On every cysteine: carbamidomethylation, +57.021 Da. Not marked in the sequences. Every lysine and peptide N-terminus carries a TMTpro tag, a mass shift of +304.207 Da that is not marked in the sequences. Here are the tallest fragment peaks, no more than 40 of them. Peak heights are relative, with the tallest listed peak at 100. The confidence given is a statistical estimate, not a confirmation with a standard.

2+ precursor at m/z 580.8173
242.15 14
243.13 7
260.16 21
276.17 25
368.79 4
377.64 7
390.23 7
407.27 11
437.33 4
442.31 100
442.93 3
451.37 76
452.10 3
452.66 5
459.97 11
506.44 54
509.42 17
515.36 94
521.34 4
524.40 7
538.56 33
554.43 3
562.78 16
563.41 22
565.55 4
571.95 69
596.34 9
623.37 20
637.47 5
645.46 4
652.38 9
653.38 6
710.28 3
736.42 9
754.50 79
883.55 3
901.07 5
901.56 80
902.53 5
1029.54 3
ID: GFSGTFQL
Confidence: 0.99
Modified residues: only the fixed ones
Chemical formula: C48[13C]7H82N10[15N]2O15
Calculated mass: 1159.6198 Da
Mass error: +0.2 ppm
Matched intensity: 40%
Annotation:
260.16,y2
407.27,y3
652.38,y6
509.42,b2
596.34,b3
653.38,b4
754.50,b5
901.56,b6
1029.54,b7
242.15,y2-H2O
390.23,y3-NH3
736.42,b5-H2O
883.55,b6-H2O
571.95,precursor-H2O++
902.53,b6 13C

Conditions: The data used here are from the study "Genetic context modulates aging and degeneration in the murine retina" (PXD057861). Taxon: Mus musculus. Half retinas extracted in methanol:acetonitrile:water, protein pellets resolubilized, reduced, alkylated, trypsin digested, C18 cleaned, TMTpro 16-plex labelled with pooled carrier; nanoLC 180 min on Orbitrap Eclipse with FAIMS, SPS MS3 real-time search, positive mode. Recorded for this sample: material: retina; mixed conditions: nine mouse strains at 4, 12 and 18 months, both sexes, plus pooled carrier channel. The sample was digested using trypsin. The instrument was Orbitrap Eclipse, and the fragmentation method was CID. MS2 resolution: low (0.5 m/z tolerance).